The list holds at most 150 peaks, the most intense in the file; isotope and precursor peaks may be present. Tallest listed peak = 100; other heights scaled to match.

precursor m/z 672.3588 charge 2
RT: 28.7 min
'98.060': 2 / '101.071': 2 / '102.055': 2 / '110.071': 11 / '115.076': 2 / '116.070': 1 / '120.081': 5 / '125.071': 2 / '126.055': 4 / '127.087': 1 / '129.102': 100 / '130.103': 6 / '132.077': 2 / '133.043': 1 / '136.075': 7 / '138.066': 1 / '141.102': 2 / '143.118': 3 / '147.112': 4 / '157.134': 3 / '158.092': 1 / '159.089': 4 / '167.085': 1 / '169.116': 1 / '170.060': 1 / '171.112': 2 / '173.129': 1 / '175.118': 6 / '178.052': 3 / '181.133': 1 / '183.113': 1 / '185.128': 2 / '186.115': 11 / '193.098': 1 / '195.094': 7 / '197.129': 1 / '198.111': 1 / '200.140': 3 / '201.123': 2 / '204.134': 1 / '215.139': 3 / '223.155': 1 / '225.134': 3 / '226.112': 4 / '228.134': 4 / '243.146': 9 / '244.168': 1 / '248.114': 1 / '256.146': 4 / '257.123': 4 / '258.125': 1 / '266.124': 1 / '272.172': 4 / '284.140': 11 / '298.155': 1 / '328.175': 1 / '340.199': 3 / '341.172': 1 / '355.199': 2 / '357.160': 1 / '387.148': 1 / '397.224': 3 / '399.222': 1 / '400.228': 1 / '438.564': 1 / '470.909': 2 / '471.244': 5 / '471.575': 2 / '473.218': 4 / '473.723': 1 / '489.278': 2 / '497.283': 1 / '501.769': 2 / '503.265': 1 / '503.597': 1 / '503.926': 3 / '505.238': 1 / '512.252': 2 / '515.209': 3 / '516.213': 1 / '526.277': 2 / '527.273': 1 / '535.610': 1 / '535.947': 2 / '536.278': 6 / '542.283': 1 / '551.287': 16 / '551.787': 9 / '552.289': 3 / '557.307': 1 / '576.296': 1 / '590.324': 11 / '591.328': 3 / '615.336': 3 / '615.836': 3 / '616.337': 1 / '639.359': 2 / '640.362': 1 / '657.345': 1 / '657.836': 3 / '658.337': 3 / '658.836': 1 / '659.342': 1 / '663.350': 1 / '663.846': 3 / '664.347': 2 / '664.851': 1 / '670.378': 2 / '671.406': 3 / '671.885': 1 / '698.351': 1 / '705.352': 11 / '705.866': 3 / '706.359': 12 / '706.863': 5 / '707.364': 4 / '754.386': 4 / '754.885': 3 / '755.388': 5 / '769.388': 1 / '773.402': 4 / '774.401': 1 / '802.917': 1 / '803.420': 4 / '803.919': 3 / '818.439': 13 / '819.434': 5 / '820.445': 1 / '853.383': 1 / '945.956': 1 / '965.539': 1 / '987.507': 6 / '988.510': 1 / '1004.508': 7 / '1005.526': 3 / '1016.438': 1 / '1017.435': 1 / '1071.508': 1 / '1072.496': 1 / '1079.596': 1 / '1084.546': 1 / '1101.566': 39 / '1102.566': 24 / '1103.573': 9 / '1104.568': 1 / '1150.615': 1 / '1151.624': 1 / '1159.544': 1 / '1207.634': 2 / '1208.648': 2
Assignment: GGKPWLDTGGLSR
Reliability: very high
Modified residues: none; Formula: C59H94N18O18; Theoretical neutral mass: 1342.6993 Da; Error: +2.8 ppm; Cleavages seen: 8 of 12; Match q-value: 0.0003; Residues the ladder does not order: G9-S12
Peak labels:
158.092  y1-NH3
159.089  immonium W
175.118  y1
225.134  b3-H2O
228.134  internal GGL
243.146  b3
340.199  b4
397.224  internal PWL
489.278  y5
512.252  internal PWLD
526.277  b5
542.283  y10-H2O^2
551.287  y10^2
551.787  y10^2+i
552.289  y10^2+2i
576.296  b12-H2O^2
590.324  y6
591.328  y6+i
615.336  y11^2
615.836  y11^2+i
616.337  y11^2+2i
639.359  b6
640.362  b6+i
663.350  prec-H2O^2
663.846  prec-NH3^2
664.347  prec-NH3^2+i
664.851  prec-NH3^2+2i
705.352  y7
754.386  b7
818.439  y8
1004.508  y9
1084.546  y10-NH3
1101.566  y10
1102.566  y10+i
1103.573  y10+2i
1104.568  y10+3i

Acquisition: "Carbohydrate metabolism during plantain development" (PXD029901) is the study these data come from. The analysed material came from Musa AAB Group. Experimental condition: material: fruit pulp; extract: phenol extraction, ammonium acetate precipitation, tryptic digest. Digestion: trypsin. Acquisition was done on Q Exactive.